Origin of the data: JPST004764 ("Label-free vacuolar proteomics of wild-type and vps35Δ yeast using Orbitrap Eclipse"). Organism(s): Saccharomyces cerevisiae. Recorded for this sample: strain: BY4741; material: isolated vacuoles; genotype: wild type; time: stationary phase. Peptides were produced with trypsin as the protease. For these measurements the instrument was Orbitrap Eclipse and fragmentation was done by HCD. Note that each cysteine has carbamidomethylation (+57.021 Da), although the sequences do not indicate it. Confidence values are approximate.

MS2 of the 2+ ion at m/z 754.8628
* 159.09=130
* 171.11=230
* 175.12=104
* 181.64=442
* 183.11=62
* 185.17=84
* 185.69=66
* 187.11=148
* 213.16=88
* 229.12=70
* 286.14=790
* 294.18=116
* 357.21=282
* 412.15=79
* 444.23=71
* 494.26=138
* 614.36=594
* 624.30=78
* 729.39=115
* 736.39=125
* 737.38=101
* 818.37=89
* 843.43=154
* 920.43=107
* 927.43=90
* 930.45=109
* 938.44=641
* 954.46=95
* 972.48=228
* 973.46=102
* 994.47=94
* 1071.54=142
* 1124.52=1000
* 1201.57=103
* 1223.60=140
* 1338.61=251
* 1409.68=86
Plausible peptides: {"VADVWSDLEAEFK": 0.99}
Chemical formula: C69H101N15O23 | Matched intensity: 52% | Bonds covered: 8 of 12 | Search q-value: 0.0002 | From protein: Vesicle-associated membrane protein-associated protein SCS2 (SCS2, P40075) | Order not shown by the fragments: S6-D7, L8-E9, A10-E11, F12-K13
Peak identities:
- imm W, 159.09
- b2, 171.11
- int DL, 229.12
- b3, 286.14
- y2, 294.18
- y4, 494.26
- y6, 736.39
- y8-H2O, 920.43
- y8, 938.44
- y9, 1124.52
- y10, 1223.60
- y11, 1338.61
- y12, 1409.68